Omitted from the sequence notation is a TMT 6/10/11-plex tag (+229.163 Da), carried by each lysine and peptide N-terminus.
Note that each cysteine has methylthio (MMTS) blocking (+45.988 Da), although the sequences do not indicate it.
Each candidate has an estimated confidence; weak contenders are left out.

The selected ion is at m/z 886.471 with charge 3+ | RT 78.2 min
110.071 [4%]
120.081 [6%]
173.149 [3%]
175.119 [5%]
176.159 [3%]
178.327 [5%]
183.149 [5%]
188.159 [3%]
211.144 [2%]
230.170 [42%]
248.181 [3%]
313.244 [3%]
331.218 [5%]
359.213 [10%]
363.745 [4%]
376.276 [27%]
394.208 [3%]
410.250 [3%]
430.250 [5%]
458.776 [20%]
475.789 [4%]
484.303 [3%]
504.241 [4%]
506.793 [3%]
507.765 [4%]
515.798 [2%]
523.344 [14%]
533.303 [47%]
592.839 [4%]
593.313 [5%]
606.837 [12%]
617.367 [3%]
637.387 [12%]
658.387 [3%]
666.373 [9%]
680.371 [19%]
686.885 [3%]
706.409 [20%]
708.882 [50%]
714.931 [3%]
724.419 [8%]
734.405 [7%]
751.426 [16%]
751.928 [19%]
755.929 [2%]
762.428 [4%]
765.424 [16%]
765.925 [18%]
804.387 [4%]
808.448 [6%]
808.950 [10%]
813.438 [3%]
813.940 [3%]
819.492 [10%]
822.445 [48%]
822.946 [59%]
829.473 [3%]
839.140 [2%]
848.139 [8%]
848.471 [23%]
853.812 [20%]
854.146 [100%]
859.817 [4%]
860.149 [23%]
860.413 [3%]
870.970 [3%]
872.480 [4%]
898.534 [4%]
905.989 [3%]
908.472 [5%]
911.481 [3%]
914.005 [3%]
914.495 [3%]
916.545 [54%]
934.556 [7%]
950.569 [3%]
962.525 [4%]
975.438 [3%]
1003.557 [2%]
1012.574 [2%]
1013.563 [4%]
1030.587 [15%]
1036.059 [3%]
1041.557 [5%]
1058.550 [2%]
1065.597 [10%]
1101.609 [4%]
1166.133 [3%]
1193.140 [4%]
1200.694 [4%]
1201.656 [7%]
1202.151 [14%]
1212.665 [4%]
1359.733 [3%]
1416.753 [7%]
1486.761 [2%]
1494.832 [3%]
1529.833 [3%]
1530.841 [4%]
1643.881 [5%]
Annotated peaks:
Imm-F: 120.08
int(PI-28): 183.15
int(PI): 211.14
cleaved tag: 230.17
a1: 331.22
b1: 359.21
y1: 376.28
y5-98^2: 410.25
b2: 430.25
y6-98^2: 458.78
b4^2: 475.79
y6^2: 507.77
y7-98^2: 515.80
y2: 523.34
b5^2: 533.30
b3: 593.31
b6^2: 606.84
y3: 637.39
b7^2: 680.37
y4-98: 706.41
b8^2: 708.88
b9^2: 765.42
b9^2 iso1: 765.93
y4: 804.39
b10-18^2: 813.44
b10-17^2: 813.94
y5-98: 819.49
b10^2: 822.45
b10^2 iso1: 822.95
prec-98^3: 853.81
b11^2: 870.97
y6-98: 916.55
b4: 950.57
y7-98: 1030.59
b5: 1065.60
y9-98: 1200.69
b6: 1212.67
b7: 1359.73
b8: 1416.75
y11-98: 1494.83
b9: 1529.83
b9 iso1: 1530.84
b10: 1643.88
Candidate peptides: {"EAYKDFFGINPIS(ph)NFK": "99%"}
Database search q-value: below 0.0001 | Organism: Mus musculus

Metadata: Derived from Mus musculus. Sample details: strain: C57BL/6J; material: quadriceps muscle; extract: TiO2 phosphopeptide enrichment (acetyl-lysine flow-through); sex: male; mixed groups: young, aged, aged + Corylin, pooled reference. Proteins were proteolysed with trypsin. Which instrument? Orbitrap Fusion Lumos.